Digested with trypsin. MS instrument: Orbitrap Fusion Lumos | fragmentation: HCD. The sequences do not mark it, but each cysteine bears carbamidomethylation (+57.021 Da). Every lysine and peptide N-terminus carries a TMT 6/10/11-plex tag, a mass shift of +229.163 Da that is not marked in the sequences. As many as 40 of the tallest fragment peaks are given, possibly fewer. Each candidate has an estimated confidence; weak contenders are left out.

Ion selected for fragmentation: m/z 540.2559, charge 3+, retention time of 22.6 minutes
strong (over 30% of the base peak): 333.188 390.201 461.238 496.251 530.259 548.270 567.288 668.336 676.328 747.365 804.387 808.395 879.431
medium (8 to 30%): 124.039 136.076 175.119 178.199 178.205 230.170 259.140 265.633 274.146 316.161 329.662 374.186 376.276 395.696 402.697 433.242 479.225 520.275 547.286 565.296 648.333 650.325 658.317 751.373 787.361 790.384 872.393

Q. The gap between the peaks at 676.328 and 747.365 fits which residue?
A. The separation is 71.037, consistent with alanine (A) at residue mass 71.037.

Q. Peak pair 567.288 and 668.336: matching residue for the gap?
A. The residue mass of threonine (T) is 101.048, which matches the gap of 101.048.

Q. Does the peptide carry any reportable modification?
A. Yes. To be listed: oxidation on M7.

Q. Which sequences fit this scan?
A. CASQAGM[Oxidation]TAYGTR [secure]

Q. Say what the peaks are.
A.
136.08 → imm Y
175.12 → y1
230.17 → tag ion
259.14 → y2-NH3
316.16 → y3-NH3
333.19 → y3
390.20 → b1
433.24 → a2
461.24 → b2
479.23 → y4-NH3
496.25 → y4
520.28 → a3
530.26 → b3-H2O
548.27 → b3
567.29 → y5
648.33 → a4
650.33 → y6-H2O
658.32 → b4-H2O
668.34 → y6
676.33 → b4
747.37 → b5
751.37 → y7-CH4SO
787.36 → b6-NH3
804.39 → b6
808.40 → y8-CH4SO
872.39 → y8
879.43 → y9-CH4SO